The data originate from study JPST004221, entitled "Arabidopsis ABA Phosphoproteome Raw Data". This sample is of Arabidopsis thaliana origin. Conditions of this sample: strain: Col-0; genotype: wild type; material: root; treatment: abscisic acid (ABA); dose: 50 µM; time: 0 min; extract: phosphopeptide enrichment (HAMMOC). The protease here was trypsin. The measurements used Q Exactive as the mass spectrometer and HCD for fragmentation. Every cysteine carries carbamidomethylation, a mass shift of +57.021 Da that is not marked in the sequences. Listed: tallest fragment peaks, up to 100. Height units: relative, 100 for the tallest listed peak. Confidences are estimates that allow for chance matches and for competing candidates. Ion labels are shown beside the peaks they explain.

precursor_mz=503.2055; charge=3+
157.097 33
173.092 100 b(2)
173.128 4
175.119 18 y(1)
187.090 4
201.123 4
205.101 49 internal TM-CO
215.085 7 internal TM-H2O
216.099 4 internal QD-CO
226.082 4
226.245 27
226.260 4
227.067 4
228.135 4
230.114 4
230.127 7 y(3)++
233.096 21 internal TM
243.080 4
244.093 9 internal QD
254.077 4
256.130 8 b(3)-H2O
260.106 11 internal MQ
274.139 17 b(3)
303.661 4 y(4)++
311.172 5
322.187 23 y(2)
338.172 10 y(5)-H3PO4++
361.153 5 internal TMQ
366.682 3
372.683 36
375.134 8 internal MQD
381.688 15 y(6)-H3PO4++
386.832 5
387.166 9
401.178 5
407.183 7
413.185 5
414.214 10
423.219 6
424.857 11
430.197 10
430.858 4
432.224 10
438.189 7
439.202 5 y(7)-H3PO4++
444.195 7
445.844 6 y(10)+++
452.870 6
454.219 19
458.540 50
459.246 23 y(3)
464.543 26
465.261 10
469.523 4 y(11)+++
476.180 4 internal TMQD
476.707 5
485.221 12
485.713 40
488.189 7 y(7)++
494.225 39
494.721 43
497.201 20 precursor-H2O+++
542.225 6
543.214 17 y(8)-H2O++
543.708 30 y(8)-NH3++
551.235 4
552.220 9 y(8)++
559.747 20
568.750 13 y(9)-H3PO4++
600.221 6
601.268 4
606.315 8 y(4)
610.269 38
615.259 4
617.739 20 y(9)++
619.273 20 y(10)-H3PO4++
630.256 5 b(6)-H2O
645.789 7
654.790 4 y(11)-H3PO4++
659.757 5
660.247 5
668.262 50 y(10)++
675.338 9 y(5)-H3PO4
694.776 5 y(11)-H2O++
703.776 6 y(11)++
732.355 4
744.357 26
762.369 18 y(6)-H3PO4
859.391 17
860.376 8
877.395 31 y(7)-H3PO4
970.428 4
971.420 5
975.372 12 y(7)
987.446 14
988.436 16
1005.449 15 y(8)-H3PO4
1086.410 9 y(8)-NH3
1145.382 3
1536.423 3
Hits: {"TATMQDSS[Phospho]FHFR": "90%", "TATMQDS[Phospho]SFHFR": "5%"}
Theoretical neutral mass: 1506.5963 Da
Matched intensity: 49%
Bond coverage: 9 of 11